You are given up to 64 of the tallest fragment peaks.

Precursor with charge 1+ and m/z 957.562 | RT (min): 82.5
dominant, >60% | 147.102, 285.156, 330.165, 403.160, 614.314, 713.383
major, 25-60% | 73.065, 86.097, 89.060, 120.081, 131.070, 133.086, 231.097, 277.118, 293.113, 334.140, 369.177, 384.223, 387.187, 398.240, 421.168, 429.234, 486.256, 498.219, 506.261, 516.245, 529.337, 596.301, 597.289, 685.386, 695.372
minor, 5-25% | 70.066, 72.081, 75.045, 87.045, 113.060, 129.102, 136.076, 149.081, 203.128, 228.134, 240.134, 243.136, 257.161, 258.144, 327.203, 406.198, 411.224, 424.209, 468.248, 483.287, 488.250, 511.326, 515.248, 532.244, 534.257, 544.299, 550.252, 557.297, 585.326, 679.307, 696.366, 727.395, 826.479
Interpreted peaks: y5 529.34, b2 +TE 231.10, b3 +V 330.17, b4 +V 429.23, b5 +Q 557.30, b6 +G 614.31, b7 +V 713.38, b4-H2O 411.22, b6-H2O 596.30, b6-NH3 597.29, b7-H2O 695.37, a7 685.39, int VQG 285.16, int VVQ 327.20, int VVQG 384.22, int QGVL 398.24, immonium V 72.08, immonium L/I 86.10
Match: TEVVQGVLL
Match probability: 0.99
Could also be: none in contention
Mods: none
Chemical formula: C43H76N10O14
Monoisotopic mass: 956.5542 Da
Share of listed intensity explained: 39%
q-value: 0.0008
From protein: Eukaryotic translation initiation factor 3 subunit H (EIF3H, O15372)
Residues: 60-68
Observed mass: 956.555 Da

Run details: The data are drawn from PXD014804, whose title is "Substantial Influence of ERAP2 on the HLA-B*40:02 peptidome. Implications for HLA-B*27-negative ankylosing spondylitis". Sampled organism(s): Homo sapiens. Sample conditions: strain: HMy2.C1R transfected with HLA-B*40:02; material: B lymphoblastoid cells; extract: HLA class I-bound peptides (W6/32 immunoaffinity, acid elution). The peptides were analyzed without enzymatic digestion. Data were collected with HCD fragmentation on Q Exactive.